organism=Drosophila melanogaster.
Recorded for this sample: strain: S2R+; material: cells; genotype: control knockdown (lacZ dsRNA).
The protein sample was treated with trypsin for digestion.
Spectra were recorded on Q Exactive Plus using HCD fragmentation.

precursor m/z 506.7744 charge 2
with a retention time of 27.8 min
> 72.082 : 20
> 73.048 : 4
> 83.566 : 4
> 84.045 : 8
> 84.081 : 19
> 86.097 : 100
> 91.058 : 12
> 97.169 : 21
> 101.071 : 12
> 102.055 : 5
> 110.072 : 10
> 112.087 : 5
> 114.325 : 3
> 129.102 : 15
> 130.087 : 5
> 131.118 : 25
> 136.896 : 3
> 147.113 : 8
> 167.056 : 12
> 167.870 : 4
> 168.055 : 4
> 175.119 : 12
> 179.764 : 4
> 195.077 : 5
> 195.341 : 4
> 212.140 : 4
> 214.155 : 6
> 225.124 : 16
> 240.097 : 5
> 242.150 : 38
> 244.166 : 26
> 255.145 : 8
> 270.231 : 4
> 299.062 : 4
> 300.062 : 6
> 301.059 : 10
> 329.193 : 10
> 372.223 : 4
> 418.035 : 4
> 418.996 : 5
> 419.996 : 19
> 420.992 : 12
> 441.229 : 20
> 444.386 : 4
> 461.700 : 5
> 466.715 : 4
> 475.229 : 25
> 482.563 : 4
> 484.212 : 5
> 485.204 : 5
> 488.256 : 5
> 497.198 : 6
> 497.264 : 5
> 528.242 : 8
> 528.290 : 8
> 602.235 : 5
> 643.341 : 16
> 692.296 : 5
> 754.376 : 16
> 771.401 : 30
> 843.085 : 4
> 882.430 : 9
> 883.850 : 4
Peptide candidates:
- IQQGDVQPK: secure, 99%
Formula: C43H73N13O15
Calculated monoisotopic mass: 1011.5349 Da
Error: -0.7 ppm
Intensity explained: 52%
Precursor neutral mass: 1011.534 Da
Marked peaks:
147.11	y1
244.17	y2
372.22	y3
643.34	y6
771.40	y7
242.15	b2
129.10	y1-18
130.09	y1-17
754.38	y7-17
882.43	y8-17
441.23	y8-18^2
225.12	b2-17
214.16	a2
72.08	imm V
84.05	imm Q-17
84.08	imm K-17
86.10	imm L/I
101.07	imm Q